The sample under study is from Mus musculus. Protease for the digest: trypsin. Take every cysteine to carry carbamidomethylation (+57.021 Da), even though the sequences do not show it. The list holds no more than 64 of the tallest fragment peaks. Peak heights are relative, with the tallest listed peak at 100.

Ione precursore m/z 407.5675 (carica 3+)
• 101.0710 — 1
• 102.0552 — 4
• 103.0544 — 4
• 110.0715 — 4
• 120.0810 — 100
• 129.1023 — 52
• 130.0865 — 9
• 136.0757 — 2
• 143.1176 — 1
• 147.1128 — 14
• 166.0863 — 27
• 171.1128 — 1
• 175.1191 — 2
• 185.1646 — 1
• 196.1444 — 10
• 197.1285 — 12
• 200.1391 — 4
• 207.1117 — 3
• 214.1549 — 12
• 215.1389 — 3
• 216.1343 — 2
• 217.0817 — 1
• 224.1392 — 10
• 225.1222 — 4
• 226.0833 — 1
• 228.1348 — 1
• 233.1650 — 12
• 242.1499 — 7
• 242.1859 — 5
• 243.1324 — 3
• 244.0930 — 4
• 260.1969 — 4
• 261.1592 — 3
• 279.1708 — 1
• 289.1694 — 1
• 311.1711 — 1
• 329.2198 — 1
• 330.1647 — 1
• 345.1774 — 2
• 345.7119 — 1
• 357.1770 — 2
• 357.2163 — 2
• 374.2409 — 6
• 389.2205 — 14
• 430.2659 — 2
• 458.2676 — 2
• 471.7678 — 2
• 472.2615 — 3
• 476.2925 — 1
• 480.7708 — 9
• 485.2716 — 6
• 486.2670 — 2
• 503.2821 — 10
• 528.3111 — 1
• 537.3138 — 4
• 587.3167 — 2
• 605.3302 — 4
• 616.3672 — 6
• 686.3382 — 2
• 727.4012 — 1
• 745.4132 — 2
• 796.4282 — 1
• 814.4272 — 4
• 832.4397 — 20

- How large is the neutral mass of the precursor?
  1219.681 Da; that is (m/z − 1.00728) times 3.

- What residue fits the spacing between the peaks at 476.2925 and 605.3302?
  Gap 129.0377: glutamate (E), residue mass 129.0426.

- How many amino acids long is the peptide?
  Residues: 10.

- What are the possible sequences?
  FLKSELENIK [99%]

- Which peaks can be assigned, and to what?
  m/z 102.0552: imm(E)
m/z 120.0810: imm(F)
m/z 129.1023: y1-H2O
m/z 130.0865: y1-NH3
m/z 147.1128: y1
m/z 200.1391: internal-NI-CO
m/z 215.1389: internal-EL-CO
m/z 216.1343: internal-KS
m/z 217.0817: internal-SE
m/z 225.1222: internal-EL-H2O
m/z 226.0833: internal-EN-H2O
m/z 228.1348: internal-NI
m/z 233.1650: a2
m/z 242.1859: y2-H2O
m/z 243.1324: internal-EL
m/z 244.0930: internal-EN
m/z 260.1969: y2
m/z 261.1592: b2
m/z 329.2198: internal-LKS
m/z 330.1647: internal-SEL
m/z 345.1774: internal-KSE
m/z 357.1770: internal-LEN
m/z 357.2163: y3-NH3
m/z 374.2409: y3
m/z 471.7678: y8-H2O++
m/z 472.2615: y8-NH3++
m/z 476.2925: b4
m/z 480.7708: y8++
m/z 485.2716: y4-H2O
m/z 503.2821: y4
m/z 528.3111: y9-H2O++
m/z 537.3138: y9++
m/z 587.3167: b5-H2O
m/z 605.3302: b5
m/z 616.3672: y5
m/z 727.4012: y6-H2O
m/z 745.4132: y6
m/z 814.4272: y7-H2O
m/z 832.4397: y7